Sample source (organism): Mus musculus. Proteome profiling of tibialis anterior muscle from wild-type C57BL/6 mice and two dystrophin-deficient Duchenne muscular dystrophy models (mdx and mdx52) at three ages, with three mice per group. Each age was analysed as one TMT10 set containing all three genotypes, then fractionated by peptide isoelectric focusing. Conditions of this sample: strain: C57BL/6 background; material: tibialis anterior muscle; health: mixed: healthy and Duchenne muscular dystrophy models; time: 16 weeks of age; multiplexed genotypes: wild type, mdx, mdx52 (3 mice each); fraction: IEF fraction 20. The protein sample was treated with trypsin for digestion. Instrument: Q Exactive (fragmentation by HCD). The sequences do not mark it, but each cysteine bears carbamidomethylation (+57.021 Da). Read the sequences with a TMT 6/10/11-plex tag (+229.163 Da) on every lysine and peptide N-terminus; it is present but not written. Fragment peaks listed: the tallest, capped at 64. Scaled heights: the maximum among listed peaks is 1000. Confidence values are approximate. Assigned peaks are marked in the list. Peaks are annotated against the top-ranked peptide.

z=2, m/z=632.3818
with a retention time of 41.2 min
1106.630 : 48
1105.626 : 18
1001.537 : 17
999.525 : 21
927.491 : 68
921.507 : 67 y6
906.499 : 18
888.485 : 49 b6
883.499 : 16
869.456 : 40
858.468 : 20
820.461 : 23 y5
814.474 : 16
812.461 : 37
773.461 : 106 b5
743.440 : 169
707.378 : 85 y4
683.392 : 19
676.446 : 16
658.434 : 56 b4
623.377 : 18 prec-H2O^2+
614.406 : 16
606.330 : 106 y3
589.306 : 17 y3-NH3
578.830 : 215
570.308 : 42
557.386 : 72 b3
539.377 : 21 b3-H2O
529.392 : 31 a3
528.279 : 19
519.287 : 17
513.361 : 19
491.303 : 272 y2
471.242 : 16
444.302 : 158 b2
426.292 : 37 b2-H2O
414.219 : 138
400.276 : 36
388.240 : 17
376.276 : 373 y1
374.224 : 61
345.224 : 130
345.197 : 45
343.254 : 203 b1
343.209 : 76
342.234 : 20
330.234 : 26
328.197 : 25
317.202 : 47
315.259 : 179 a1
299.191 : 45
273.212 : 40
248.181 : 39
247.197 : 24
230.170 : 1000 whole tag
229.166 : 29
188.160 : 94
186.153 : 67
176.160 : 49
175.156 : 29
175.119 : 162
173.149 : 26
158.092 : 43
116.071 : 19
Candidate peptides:
- ITITN[Deamidated]DK: 99%
Modified residues: deamidation on N5; Molecular formula: C50[13C]8H100N10[15N]2O18; Theoretical neutral mass: 1262.7488 Da; Matched intensity: 57%; Precursor neutral mass: 1262.749 Da; Order not fixed by the main ion series: none